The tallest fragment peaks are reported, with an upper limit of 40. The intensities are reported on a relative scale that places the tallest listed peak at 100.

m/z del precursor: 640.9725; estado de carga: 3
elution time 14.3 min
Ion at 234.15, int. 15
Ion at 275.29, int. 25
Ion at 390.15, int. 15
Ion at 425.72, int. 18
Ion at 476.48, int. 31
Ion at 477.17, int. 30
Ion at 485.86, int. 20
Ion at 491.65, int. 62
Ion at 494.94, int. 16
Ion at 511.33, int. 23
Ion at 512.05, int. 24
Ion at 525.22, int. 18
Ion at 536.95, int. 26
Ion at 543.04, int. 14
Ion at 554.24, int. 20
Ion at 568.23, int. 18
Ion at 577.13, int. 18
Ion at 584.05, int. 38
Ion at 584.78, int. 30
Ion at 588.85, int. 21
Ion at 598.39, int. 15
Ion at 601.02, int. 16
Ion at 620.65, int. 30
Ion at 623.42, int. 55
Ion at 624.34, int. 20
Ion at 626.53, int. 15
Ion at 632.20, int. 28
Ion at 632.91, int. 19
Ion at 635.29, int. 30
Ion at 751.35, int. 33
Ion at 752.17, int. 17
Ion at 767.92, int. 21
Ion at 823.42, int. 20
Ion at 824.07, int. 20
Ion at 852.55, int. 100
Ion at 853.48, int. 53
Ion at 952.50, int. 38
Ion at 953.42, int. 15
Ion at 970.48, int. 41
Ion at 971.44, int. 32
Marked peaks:
275.29	y2
390.15	y3
476.48	y8^2
485.86	b8^2
491.65	y4
620.65	y5
623.42	b5-17
624.34	b5-17 M+1
635.29	precursor-18^3
751.35	y6
752.17	y6 M+1
767.92	y13^2
824.07	b14^2
852.55	y7
853.48	y7 M+1
970.48	b8
971.44	b8 M+1
Putative peptide: EEQRPSNEVTMETDKK
Posterior probability: 99%
Mods: none
Formula: C77H129N23O32S
Explained intensity: 55%
From protein: Protein FAM114A2 (Fam114a2, Q8VE88)
Residues: 215-230
Residues whose order the peaks leave open: E1-Q3, R4-E8

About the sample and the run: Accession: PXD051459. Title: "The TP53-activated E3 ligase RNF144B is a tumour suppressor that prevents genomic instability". Sample: Mus musculus. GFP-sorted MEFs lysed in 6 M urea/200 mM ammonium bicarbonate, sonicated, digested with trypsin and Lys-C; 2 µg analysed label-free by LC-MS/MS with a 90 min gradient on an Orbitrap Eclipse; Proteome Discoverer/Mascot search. Conditions of this sample: material: oncogene-expressing (E1A, HRas G12V) mouse embryonic fibroblasts; genotype: control shRNA (Renilla); medium: DMEM with 10% FBS. Protease for the digest: trypsin. Measured on Orbitrap Eclipse (HCD). Expect fragment mass errors of up to 0.5 m/z.